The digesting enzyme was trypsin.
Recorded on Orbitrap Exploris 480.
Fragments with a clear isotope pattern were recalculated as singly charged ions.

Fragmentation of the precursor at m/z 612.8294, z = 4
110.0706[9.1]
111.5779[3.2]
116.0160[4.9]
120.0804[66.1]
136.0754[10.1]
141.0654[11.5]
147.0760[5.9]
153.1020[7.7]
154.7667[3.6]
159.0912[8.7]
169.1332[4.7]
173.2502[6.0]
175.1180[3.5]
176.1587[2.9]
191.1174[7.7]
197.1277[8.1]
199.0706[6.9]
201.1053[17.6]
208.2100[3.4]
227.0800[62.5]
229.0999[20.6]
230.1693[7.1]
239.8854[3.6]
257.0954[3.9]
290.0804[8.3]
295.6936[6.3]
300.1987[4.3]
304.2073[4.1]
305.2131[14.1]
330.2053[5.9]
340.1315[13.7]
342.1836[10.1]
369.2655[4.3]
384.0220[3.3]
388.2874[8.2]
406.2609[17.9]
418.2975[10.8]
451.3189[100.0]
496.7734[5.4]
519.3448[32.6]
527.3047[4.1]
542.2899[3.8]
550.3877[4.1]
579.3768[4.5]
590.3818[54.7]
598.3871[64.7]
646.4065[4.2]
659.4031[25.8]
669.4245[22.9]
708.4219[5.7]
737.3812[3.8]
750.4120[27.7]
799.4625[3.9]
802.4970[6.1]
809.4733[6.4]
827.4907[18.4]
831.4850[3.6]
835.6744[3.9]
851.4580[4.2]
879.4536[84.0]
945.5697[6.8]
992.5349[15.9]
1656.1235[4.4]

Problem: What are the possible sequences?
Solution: (tmtpro)-TIAC(cam)EIQPMLC(cam)GTAFK(tmtpro), 99%

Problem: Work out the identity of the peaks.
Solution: imm F (120.0804); int PM-CO (201.1053); int PM (229.0999); int C(cam)E (290.0804); cleaved tag (305.2131); int PML (342.1836); b1 (406.2609); y1 (451.3189); b2 (519.3448); y7-NH3 2+ (542.2899); b3 (590.3818); y2 (598.3871); y3 (669.4245); b4 (750.4120); y5 (827.4907); a5 (851.4580); b5 (879.4536); b6 (992.5349)